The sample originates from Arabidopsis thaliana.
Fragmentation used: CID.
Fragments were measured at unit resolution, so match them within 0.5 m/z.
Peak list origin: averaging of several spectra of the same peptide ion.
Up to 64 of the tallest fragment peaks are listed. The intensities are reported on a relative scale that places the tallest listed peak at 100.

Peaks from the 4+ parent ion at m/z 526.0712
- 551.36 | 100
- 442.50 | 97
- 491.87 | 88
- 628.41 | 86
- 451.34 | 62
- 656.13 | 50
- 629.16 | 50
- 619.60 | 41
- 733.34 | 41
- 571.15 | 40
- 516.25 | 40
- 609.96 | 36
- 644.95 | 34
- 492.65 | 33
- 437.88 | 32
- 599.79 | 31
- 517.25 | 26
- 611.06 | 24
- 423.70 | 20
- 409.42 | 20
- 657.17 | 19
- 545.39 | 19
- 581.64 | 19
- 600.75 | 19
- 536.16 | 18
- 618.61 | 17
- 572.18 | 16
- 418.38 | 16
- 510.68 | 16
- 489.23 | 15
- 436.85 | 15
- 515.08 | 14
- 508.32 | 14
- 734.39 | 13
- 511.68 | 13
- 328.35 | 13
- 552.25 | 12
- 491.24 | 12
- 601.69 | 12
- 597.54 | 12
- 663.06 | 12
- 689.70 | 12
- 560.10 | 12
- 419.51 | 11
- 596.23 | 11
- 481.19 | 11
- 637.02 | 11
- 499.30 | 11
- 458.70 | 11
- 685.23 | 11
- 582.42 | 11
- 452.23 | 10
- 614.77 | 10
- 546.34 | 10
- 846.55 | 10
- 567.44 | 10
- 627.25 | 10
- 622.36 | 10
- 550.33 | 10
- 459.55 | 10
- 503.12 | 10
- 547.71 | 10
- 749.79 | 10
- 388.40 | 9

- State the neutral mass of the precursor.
  (m/z − 1.00728) × 4 = 2100.256 Da.

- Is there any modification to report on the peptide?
  Yes (an iTRAQ 8-plex tag on the N-terminus, an iTRAQ 8-plex tag on K10 and an iTRAQ 8-plex tag on K11).

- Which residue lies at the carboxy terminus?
  K = lysine.

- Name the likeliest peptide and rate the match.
  [iTRAQ8plex]-LAEDIDSAVK[iTRAQ8plex]K[iTRAQ8plex], probability 99%

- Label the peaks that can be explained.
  {"y(1)": 451.34, "y(2)^2+": 442.50, "y(3)^2+": 491.87, "y(5)^2+": 571.15, "y(6)^2+": 628.41, "y(7)^2+": 685.23, "b(1)": 418.38, "b(2)": 489.23, "b(4)": 733.34, "b(5)": 846.55, "b(5)^2+": 423.70, "b(9)^2+": 609.96, "y(1) iso1": 452.23, "b(4) iso1": 734.39}

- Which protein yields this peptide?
  ATP-dependent zinc metalloprotease FTSH 2, chloroplastic (FTSH2, O80860), residues 614 to 624.